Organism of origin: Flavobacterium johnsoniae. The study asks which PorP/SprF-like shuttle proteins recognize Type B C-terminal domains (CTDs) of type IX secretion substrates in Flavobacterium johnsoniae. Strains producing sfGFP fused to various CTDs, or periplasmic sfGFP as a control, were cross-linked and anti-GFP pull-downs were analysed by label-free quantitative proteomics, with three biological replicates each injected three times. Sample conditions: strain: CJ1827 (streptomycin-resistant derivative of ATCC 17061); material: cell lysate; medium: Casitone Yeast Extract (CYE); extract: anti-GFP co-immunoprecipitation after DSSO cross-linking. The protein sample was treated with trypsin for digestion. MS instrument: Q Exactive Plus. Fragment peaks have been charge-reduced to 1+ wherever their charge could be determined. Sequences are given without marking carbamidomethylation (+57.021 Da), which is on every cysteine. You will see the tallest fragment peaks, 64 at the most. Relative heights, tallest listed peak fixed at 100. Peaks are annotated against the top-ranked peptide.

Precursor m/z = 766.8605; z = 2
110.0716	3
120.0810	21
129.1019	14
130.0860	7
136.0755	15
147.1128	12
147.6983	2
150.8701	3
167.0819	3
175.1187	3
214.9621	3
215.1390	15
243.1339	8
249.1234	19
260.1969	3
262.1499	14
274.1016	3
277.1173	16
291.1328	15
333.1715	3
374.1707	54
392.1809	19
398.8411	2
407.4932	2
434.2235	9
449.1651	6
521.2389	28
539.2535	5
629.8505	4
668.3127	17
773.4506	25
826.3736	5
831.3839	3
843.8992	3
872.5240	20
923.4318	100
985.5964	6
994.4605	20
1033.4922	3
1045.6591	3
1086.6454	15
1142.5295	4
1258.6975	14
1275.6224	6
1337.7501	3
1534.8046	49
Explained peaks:
- 175.1187: y1 +R
- 262.1499: y2 +S
- 668.3127: y6
- 826.3736: y8 +SA
- 923.4318: y9 +P
- 994.4605: y10 +A
- 291.1328: b2 +[Formyl]-YV
- 392.1809: b3 +T
- 539.2535: b4 +F
- 374.1707: b3-H2O
- 521.2389: b4-H2O
- 249.1234: int. TF
- 110.0716: imm H
- 120.0810: imm F
- 136.0755: imm Y
Leading candidate: [Formyl]-YVTFAPSAPGHDSR [0.90]
PTMs: formylation on the N-terminus | Precursor mass error: +0.6 ppm | Backbone bonds with an ion: 8 of 13 | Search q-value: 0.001 | Order not shown by the fragments: Y1-V2, S7-A8, P9-D12